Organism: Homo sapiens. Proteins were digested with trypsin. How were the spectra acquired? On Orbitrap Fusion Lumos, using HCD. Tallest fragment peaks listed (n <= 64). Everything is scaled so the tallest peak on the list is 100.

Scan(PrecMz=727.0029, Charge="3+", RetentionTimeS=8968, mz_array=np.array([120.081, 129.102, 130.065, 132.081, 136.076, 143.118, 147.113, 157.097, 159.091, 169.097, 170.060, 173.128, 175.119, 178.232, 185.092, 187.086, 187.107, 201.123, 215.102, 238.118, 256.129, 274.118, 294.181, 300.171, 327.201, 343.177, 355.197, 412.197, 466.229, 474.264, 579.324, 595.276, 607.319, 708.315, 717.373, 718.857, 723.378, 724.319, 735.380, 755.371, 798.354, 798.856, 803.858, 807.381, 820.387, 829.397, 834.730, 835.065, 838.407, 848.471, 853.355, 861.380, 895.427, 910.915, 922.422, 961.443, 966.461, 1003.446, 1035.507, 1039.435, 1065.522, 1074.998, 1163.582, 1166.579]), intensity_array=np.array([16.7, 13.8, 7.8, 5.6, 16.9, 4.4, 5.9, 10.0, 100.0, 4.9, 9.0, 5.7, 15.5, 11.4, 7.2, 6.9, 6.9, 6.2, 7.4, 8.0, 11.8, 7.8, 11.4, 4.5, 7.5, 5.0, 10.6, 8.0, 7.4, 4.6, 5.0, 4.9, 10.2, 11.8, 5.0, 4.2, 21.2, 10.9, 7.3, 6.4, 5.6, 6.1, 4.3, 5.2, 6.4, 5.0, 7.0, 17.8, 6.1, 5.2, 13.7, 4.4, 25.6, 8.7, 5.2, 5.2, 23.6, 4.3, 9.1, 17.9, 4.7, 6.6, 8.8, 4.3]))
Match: [Carbamyl]-LWSLNPDTGLWEEEGDFK (85%)
Chemical formula: C99H139N23O33
Bond coverage: 9 of 17
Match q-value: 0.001
Source protein: Cartilage intermediate layer protein 1 (CILP, O75339)
Residues whose order the peaks leave open: S3-L10, G15-D16
Assigned peaks: Imm-F (120.081); a1 (129.102); y1 (147.113); b1 (157.097); Imm-W (159.091); y2 (294.181); b2 (343.177); b3-H2O (412.197); y4 (466.229); y5 (595.276); y6 (724.319); y7 (853.355); y17-NH3++ (1003.446); y8 (1039.435)